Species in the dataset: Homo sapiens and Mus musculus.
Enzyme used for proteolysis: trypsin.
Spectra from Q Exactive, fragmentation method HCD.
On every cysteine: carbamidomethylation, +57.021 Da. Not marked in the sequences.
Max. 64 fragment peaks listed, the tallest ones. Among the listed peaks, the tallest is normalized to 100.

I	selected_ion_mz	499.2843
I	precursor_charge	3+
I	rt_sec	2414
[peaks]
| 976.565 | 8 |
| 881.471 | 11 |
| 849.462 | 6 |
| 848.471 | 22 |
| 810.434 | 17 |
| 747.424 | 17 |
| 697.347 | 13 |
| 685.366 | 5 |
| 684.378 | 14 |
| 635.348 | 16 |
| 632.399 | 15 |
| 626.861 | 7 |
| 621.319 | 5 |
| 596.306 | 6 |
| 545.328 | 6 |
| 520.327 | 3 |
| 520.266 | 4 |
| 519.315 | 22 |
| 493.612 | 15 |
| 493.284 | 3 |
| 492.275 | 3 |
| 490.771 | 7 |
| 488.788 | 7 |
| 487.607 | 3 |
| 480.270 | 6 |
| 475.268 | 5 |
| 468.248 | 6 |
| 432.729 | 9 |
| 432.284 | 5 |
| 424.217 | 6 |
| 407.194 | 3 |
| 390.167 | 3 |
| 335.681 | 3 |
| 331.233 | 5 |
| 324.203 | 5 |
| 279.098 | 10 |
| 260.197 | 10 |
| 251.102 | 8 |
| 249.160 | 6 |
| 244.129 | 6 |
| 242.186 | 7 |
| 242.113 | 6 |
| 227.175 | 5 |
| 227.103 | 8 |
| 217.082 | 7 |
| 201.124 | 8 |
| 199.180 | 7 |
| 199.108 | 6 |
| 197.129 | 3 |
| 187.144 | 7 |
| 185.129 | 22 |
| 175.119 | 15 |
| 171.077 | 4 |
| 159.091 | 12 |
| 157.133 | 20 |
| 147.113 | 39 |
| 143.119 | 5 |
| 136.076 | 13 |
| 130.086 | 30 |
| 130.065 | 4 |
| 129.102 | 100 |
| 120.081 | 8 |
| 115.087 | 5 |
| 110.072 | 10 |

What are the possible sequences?
KDYLKTDISTALK 99%

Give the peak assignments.
147.113 → y1
260.197 → y2
331.233 → y3
432.284 → y4
519.315 → y5
632.399 → y6
747.424 → y7
848.471 → y8
976.565 → y9
488.788 → y9++
545.328 → y10++
626.861 → y11++
684.378 → y12++
244.129 → b2
407.194 → b3
432.729 → b7++
129.102 → y1-H2O
130.086 → y1-NH3
242.186 → y2-H2O
227.103 → b2-NH3
390.167 → b3-NH3
424.217 → b7-NH3++
480.270 → b8-H2O++
493.284 → parent-H2O+++
493.612 → parent-NH3+++
157.133 → internal AL-CO
185.129 → internal AL
201.124 → internal IS
217.082 → internal TD
251.102 → internal DY-CO
279.098 → internal DY
136.076 → imm(Y)

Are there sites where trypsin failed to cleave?
Count: 2. Location: after K1 and K5.

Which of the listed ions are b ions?
b2, b3 and b7.

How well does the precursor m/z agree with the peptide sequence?
A theoretical m/z of 499.2837 puts the error at +1.1 ppm.